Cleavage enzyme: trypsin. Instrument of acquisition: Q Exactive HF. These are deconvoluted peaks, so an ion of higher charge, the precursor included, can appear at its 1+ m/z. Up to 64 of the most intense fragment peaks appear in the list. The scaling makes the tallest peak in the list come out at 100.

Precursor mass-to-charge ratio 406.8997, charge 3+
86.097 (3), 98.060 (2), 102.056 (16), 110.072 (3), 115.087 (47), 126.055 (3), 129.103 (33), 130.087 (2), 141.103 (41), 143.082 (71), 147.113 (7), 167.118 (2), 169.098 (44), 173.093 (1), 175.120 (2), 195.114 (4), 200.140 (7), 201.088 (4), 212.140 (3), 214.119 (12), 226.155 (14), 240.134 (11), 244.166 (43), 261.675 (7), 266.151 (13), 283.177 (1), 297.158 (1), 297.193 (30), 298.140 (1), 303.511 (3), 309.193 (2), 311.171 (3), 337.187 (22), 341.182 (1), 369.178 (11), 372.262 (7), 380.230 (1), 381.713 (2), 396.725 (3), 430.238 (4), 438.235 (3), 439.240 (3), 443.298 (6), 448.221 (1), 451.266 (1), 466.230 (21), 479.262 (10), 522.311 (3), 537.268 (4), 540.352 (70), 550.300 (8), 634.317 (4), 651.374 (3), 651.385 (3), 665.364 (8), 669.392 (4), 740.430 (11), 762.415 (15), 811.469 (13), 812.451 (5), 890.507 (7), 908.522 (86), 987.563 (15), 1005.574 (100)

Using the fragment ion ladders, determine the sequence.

For precursor m/z 406.8997 and charge 3+: neutral mass 1217.677 Da.

From the C-terminus, the y series, with water plus one proton (19.018) as its origin:
y1 147.113: +128.095 = K
y2 244.166: +97.053 = P
y3 372.262: +128.096 = K
y4 443.298: +71.036 = A
y5 540.352: +97.054 = P
y6 669.392: +129.040 = E
y7 740.430: +71.038 = A
y8 811.469: +71.039 = A
y9 908.522: +97.053 = P
y10 1005.574: +97.052 = P
MH+ - last y ion: 213.11 = a gap that fits G + R, or N + V (order open)

b series (read from the N-terminus; start 1.007, a proton):
b2 143.082: +142.075 = a mass that would fit A + A
b3 214.119: +71.037 = A
b4 311.171: +97.052 = P
b6 479.262: +168.091 = a gap that fits A + P (order open)
b7 550.300: +71.038 = A

From these steps alone: (142.075 Da)APPAAEPAKPK.

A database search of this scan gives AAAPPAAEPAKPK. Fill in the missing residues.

142.075: AA, 142.074 by calculation
Calculated mass 1217.677 Da; observed 1217.677 Da.

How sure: confident, 99%
Labelled peaks: y10 at 1005.574; y9 at 908.522; b2 at 143.082; y5 at 540.352; a2 at 115.087; internal-AP at 169.098; y2 at 244.166; internal-AP-CO at 141.103; y1-H2O at 129.103; internal-PAK at 297.193; internal-AAPP at 337.187; internal-PPAAE at 466.230; imm. E at 102.056; y10-H2O at 987.563; y2-H2O at 226.155; internal-APP at 266.151; y8 at 811.469; b3 at 214.119; internal-PAAE at 369.178; internal-AAP at 240.134; y7 at 740.430; b6 at 479.262; b7 at 550.300; y3 at 372.262; y9-H2O at 890.507; y1 at 147.113; internal-AK at 200.140; y4 at 443.298; internal-PAAEPA at 537.268; internal-AE at 201.088; internal-PP at 195.114; y6 at 669.392; y6-H2O at 651.385; b4 at 311.171; y1-NH3 at 130.087; internal-PP-CO at 167.118; internal-AEP at 298.140; a4 at 283.177; a6 at 451.266; internal-AE-CO at 173.093